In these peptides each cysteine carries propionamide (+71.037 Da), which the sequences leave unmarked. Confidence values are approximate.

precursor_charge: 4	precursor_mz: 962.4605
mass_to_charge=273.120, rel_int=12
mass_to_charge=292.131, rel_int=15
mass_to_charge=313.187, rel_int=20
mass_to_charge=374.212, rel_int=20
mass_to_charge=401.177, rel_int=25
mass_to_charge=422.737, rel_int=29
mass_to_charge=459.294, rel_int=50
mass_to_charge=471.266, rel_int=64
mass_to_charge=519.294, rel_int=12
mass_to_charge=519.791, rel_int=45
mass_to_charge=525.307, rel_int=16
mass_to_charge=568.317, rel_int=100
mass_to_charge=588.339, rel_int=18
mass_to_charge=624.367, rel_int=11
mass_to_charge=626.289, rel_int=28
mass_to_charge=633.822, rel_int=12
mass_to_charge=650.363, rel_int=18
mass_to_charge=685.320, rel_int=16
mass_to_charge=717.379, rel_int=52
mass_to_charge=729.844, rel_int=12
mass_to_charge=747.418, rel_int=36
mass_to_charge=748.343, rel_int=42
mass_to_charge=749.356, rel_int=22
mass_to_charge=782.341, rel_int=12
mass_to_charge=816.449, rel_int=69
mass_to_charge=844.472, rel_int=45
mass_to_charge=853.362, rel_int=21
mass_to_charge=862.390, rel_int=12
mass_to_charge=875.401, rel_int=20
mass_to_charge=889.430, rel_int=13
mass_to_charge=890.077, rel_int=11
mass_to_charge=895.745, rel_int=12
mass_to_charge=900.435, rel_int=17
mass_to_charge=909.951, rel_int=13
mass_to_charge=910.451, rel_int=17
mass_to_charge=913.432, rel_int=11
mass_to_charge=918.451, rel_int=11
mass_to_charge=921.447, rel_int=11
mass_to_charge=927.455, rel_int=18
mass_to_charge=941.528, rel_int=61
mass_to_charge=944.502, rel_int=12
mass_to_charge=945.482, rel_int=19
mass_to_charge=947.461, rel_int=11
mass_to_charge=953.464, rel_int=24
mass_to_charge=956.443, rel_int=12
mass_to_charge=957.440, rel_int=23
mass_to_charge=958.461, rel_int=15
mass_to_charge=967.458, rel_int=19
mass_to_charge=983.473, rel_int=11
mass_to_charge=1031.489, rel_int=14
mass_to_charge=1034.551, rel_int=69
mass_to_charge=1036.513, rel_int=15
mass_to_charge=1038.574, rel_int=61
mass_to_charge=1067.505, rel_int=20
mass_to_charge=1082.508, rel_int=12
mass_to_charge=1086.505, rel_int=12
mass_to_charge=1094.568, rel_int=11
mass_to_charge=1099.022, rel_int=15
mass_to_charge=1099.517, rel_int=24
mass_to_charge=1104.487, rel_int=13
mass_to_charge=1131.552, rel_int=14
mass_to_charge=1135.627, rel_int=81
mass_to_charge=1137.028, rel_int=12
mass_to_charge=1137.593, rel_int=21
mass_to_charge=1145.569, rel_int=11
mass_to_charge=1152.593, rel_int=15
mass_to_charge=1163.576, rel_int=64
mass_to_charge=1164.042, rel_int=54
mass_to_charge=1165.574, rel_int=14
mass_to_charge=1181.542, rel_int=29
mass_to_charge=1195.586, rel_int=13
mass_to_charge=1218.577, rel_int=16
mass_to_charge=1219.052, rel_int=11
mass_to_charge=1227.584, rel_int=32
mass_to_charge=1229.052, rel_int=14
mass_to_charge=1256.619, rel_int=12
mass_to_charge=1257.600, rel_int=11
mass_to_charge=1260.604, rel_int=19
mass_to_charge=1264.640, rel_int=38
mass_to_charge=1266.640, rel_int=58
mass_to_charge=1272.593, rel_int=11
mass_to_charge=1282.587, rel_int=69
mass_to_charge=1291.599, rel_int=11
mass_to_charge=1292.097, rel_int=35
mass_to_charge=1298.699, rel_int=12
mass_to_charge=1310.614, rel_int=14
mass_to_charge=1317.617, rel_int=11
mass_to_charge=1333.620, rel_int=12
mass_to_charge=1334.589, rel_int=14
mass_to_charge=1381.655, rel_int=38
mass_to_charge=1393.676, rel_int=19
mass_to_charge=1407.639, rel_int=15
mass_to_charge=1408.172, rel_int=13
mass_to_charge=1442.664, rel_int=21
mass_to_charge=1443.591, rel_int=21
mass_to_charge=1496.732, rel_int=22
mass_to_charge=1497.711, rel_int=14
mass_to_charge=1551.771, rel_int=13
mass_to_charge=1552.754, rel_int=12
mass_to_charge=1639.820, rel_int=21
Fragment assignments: 1034.55 (y9), 816.45 (y7), 1282.59 (y22-NH3++), 1163.58 (y10), 1266.64 (b11), 717.38 (y6), 459.29 (y4), 748.34 (b6), 1264.64 (y11), 1292.10 (b22++), 1227.58 (b21++), 1099.52 (b19++ M+1), 1639.82 (b14), 1442.66 (b25++), 313.19 (int(PSK)), 1393.68 (y12), 588.34 (y5), 1218.58 (b21-H2O++), 1152.59 (b10), 1099.02 (b19++), 292.13 (int(GSF)), 1104.49 (y19++), 519.29 (int(PPPLN)), 633.82 (b11++), 1333.62 (b23-H2O++), 1219.05 (b21-NH3++), 1145.57 (y10-H2O)
Assignment: NGSFWRPPPLNPYLHGM(+15.99)SEEQETEAFVEEPSKK
Match confidence: 90%
PTMs: oxidation on M17
Elemental formula: C172H252N44O55S
Calculated mass: 3845.7995 Da
Intensity explained: 35%
Bonds covered: 14 of 32
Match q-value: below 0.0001
Observed mass: 3845.813 Da
Residues the ladder does not order: N1-R6, P7-L10, P12-L14, H15-E19, E20-Q21, P30-K33

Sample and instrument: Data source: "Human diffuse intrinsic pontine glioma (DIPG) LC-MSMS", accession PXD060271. The sample originates from Homo sapiens. The protease used was trypsin. Peptides were fragmented with HCD and the spectra were recorded on Q Exactive HF.